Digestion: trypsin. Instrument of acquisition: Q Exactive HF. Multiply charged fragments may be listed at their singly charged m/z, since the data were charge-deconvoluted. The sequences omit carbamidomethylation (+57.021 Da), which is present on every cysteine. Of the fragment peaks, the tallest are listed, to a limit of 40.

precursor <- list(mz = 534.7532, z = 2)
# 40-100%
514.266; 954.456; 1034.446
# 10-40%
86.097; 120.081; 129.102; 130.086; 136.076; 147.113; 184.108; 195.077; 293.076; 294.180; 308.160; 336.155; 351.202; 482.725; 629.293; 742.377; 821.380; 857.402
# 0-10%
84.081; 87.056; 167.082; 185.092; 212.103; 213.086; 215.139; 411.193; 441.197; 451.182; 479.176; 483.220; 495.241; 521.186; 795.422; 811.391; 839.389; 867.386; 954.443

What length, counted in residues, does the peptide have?
It contains 9 residues.

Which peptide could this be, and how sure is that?
NPS(fo)LDYGFK, probability 90%

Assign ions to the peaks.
{"84.081": "K-NH3 immonium", "86.097": "L/I immonium", "87.056": "a1", "120.081": "F immonium", "129.102": "y1-H2O", "130.086": "y1-NH3", "136.076": "Y immonium", "147.113": "y1", "184.108": "a2", "185.092": "int. PS(fo)-CO", "195.077": "b2-NH3", "212.103": "b2", "213.086": "int. PS(fo)", "294.180": "y2", "351.202": "y3", "441.197": "int. PS(fo)LD", "514.266": "y4", "629.293": "y5", "742.377": "y6", "839.389": "y7-H2O", "857.402": "y7", "954.456": "y8"}

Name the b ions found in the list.
b2.

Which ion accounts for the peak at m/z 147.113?
The ion y1 accounts for m/z 147.113: the last residue (K), charge 1+.